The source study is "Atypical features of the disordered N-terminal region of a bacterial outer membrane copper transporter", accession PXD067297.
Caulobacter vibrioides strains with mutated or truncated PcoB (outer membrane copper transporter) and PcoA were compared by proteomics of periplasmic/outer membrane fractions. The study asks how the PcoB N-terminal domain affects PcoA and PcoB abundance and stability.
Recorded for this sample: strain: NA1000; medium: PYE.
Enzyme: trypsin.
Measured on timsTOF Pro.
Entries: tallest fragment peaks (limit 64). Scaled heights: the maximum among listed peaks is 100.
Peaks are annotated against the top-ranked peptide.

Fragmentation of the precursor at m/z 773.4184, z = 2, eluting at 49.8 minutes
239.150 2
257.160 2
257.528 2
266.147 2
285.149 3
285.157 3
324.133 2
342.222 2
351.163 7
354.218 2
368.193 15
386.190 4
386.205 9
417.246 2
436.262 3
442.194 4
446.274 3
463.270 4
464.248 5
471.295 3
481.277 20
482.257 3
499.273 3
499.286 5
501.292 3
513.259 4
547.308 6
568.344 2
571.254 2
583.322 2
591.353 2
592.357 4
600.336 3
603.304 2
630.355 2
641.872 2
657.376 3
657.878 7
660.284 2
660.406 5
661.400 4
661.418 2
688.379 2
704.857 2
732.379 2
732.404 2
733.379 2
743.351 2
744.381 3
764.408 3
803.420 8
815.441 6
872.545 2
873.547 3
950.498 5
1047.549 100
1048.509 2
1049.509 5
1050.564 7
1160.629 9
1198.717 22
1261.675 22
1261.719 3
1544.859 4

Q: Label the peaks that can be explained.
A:
ion	m/z
a3	257.160
b3	285.157
b4-H2O	368.193
b4	386.205
y3	417.246
a5	471.295
b5-H2O	481.277
b5-NH3	482.257
b5	499.286
y6	732.379
p-H2O 2+	764.408
y7	803.420
y8	950.498
y9	1047.549
y10	1160.629
y11	1261.675

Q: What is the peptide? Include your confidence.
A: NGITLPFASVEEIR (confidence 99%)

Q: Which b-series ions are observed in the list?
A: b3, b4 and b5.